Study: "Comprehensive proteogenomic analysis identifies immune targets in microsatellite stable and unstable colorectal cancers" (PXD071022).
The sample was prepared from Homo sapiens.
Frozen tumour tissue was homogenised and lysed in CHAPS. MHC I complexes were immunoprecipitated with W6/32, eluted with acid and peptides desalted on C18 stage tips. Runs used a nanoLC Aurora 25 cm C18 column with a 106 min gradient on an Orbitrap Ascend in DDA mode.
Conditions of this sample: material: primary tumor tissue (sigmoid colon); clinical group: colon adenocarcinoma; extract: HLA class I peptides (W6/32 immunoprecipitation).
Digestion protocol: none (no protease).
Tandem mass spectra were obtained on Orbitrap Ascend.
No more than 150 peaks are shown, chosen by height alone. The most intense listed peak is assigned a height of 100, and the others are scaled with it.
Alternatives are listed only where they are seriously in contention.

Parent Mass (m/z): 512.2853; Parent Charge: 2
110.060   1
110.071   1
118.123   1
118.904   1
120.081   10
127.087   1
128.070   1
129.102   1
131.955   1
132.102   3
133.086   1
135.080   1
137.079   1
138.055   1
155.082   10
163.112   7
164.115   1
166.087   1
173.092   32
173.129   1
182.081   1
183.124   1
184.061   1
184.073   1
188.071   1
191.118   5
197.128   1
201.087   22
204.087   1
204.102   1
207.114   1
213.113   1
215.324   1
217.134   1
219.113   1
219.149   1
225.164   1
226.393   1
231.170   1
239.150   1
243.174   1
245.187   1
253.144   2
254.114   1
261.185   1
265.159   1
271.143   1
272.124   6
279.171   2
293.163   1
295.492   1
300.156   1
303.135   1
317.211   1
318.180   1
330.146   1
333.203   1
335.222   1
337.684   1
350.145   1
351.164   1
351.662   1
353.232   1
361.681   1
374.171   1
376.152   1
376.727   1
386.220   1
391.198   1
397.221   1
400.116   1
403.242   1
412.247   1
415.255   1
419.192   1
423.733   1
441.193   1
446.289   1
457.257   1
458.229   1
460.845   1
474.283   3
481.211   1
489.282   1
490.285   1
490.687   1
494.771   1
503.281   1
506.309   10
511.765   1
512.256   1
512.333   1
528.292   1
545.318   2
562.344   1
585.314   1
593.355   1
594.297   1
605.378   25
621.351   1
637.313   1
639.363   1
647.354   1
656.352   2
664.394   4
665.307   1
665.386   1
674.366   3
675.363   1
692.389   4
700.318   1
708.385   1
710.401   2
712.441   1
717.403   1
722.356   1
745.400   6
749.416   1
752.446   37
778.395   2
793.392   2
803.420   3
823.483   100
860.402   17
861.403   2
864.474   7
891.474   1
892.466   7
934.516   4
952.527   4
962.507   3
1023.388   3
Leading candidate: AEAFVRAFL (99%)
Calculated monoisotopic mass: 1022.5549 Da
Mass error: +1.1 ppm
Intensity explained: 73%
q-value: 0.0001
Protein: Ribonuclease P protein subunit p29 (POP4, O95707)
Location: 27-35
Neutral mass: 1022.556 Da
Fragment assignments:
Imm-F 120.081
y1 132.102
a2 173.092
int AF-28 191.118
b2 201.087
int AF 219.113
b3-18 254.114
b3 272.124
y2 279.171
int AFV 318.180
b6^2 337.684
y6^2 376.727
a4 391.198
int FVR 403.242
y7^2 412.247
b4 419.192
int AFVR 474.283
y4-17 489.282
y4-17 isotope 490.285
precursor-18^2 503.281
y4 506.309
y5 605.378
b6-18 656.352
b6 674.366
a7 717.403
b7 745.400
y6 752.446
y7 823.483
a8 864.474
b8 892.466
y8-18 934.516
y8 952.527